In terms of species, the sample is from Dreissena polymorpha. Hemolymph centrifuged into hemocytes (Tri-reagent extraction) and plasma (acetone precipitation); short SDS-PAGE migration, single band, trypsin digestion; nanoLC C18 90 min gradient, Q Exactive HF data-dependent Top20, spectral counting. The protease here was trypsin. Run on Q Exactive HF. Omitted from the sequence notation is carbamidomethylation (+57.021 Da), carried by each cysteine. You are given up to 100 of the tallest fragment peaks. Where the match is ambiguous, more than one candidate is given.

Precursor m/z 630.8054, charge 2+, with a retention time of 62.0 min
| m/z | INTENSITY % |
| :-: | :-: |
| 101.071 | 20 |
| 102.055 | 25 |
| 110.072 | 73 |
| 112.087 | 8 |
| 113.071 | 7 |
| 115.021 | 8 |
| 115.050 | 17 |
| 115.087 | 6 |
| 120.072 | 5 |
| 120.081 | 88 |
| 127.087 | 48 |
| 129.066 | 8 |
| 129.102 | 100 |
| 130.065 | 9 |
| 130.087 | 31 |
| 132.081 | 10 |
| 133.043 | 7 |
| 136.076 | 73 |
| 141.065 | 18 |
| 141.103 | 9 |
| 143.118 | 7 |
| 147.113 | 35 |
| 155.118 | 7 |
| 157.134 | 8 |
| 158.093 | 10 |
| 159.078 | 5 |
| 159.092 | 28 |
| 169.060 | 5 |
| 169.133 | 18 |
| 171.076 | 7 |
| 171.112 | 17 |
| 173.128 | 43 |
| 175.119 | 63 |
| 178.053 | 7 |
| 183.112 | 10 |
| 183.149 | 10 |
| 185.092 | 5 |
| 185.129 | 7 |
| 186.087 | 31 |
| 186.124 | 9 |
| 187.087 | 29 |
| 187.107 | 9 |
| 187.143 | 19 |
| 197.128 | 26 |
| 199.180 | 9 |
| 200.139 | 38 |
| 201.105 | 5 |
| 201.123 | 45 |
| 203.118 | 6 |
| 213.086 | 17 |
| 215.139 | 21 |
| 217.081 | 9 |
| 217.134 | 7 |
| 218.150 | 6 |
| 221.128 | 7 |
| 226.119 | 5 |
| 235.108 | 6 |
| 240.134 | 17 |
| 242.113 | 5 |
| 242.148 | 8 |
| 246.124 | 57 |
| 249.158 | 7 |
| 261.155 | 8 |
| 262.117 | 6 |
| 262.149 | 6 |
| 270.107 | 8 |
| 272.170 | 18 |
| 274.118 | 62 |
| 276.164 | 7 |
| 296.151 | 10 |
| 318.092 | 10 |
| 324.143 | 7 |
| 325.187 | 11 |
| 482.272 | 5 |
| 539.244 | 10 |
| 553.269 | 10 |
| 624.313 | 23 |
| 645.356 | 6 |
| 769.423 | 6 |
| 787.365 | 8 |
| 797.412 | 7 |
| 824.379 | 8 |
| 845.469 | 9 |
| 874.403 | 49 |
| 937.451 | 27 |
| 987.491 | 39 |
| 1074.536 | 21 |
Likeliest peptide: SWLSYAYQSR (very strong)
Modifications: none
Formula: C58H81N15O17
Calculated monoisotopic mass: 1259.5935 Da
Mass error: +2.2 ppm
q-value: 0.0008
Precursor neutral mass: 1259.596 Da
Marked peaks:
m/z 101.071: imm Q
m/z 112.087: imm R-NH3
m/z 136.076: imm Y
m/z 158.093: y1-NH3
m/z 159.092: imm W
m/z 175.119: y1
m/z 246.124: a2
m/z 262.149: y2
m/z 274.118: b2
m/z 553.269: y4
m/z 624.313: y5
m/z 787.365: y6
m/z 874.403: y7
m/z 987.491: y8